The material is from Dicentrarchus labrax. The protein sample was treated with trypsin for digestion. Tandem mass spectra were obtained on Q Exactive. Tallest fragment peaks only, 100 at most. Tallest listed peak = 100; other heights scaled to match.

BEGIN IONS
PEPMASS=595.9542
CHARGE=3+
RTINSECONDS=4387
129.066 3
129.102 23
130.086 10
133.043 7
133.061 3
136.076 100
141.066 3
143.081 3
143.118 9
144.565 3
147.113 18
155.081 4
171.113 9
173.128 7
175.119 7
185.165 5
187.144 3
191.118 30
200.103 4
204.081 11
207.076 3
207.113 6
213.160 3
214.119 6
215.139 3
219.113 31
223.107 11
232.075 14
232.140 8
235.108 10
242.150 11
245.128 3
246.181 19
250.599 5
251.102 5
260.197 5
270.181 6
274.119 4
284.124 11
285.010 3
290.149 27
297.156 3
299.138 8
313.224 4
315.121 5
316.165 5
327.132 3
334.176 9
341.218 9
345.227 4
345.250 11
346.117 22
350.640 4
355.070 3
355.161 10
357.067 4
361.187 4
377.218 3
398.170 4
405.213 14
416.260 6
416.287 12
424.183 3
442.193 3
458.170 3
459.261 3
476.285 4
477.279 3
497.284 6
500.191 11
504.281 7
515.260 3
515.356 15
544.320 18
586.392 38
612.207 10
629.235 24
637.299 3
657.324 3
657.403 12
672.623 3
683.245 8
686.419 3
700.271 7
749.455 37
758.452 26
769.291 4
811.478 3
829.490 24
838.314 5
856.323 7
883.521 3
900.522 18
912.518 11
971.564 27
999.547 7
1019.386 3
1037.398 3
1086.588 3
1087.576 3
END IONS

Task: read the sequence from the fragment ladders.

The precursor ion (m/z 595.9542, charge 3+) has a neutral mass of 1784.841 Da.

In the y series, reading runs from the C-terminus and begins at water plus a proton (19.018):
y1 147.113: +128.095 = K
y2 246.181: +99.068 = V
y3 345.250: +99.069 = V
y4 416.287: +71.037 = A
y5 515.356: +99.069 = V
y6 586.392: +71.036 = A
y7 749.455: +163.063 = Y
y8 912.518: +163.063 = Y
y9 999.547: +87.029 = S
y10 1086.588: +87.041 = S
Gap from the last y ion to MH+: 699.26 = a gap (residues unknown)

b series | from N-terminus | start H+ (1.007):
b2 232.075: +231.068 = maybe A + C(+57.02); order not shown
b3 346.117: +114.042 = N
b5 500.191: +154.074 = maybe G + P; order not shown
b6 629.235: +129.044 = E
b7 700.271: +71.036 = A
b? 1037.398: +337.127 = a gap (residues unknown)

Putting the steps together: {231.068}N{154.074}EASSYYAVAVVK. This is not a full sequence.

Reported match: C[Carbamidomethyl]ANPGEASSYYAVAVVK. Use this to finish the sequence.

Gap 231.068 -> C[Carbamidomethyl]A (231.068)
Gap 154.074 -> PG (154.074)
Peptide mass: 1784.840 Da (calculated).

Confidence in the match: 99%
Peak identities: y1 = 147.113; y2 = 246.181; y3 = 345.250; y3²⁺ = 173.128; y4 = 416.287; y5 = 515.356; y6 = 586.392; y7 = 749.455; y8 = 912.518; y9 = 999.547; y10 = 1086.588; b2 = 232.075; b3 = 346.117; b5 = 500.191; b6 = 629.235; b7 = 700.271; b10 = 1037.398; y1-H2O = 129.102; y1-NH3 = 130.086; b6-NH3 = 612.207; b7-NH3 = 683.245; b8-H2O = 769.291; b9-H2O = 856.323; b10-H2O = 1019.386; a1 = 133.043; a2 = 204.081; internal AV-CO = 143.118; internal PG = 155.081; internal AV = 171.113; internal YA-CO = 207.113; internal SY-CO = 223.107; internal YA = 235.108; internal AVA = 242.150; internal SY = 251.102; internal VAV = 270.181; internal PGE = 284.124; internal YY-CO = 299.138; internal YY = 327.132; internal YAV = 334.176; internal AVAV = 341.218; internal PGEA = 355.161; internal YYA = 398.170; internal YAVA = 405.213; internal PGEAS = 442.193; immonium Y = 136.076